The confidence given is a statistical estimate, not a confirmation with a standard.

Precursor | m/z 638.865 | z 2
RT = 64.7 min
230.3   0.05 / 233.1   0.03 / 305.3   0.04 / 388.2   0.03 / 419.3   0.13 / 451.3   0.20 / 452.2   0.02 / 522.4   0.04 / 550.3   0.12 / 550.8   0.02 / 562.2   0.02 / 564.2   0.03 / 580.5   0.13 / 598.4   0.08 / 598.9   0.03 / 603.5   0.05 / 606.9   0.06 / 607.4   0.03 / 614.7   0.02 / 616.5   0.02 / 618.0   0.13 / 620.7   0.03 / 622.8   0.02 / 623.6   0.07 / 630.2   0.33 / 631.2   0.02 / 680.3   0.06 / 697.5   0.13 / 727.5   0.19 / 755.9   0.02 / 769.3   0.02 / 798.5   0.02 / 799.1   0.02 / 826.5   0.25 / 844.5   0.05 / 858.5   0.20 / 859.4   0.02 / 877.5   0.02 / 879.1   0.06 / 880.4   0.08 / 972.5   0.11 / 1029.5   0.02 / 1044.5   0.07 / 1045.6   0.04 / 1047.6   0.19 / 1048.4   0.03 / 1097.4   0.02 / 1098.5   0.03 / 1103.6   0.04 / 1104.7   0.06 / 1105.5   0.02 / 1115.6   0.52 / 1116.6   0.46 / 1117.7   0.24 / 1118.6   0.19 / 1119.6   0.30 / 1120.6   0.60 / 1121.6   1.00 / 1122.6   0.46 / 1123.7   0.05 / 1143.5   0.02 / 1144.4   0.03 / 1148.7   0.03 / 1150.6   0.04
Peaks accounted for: 630.2 precursor-H2O++; 858.5 b5+; 419.3 y5+; 972.5 b6+; 305.3 y4+; 1098.5 b8-H2O+; 1029.5 b7+
Potential peptides:
1. [+304.2071]-IPVFPNGSAA (possible)
Precursor neutral mass: 1275.715 Da

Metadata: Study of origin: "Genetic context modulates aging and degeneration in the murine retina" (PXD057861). The specimen is from Mus musculus. Half retinas extracted in methanol:acetonitrile:water, protein pellets resolubilized, reduced, alkylated, trypsin digested, C18 cleaned, TMTpro 16-plex labelled with pooled carrier; nanoLC 180 min on Orbitrap Eclipse with FAIMS, SPS MS3 real-time search, positive mode. Experimental condition: material: retina; mixed conditions: nine mouse strains at 4, 12 and 18 months, both sexes, plus pooled carrier channel. The proteins underwent trypsin digestion. Tandem mass spectra were obtained on Orbitrap Eclipse by means of CID fragmentation. Fragment tolerance: 0.5 m/z.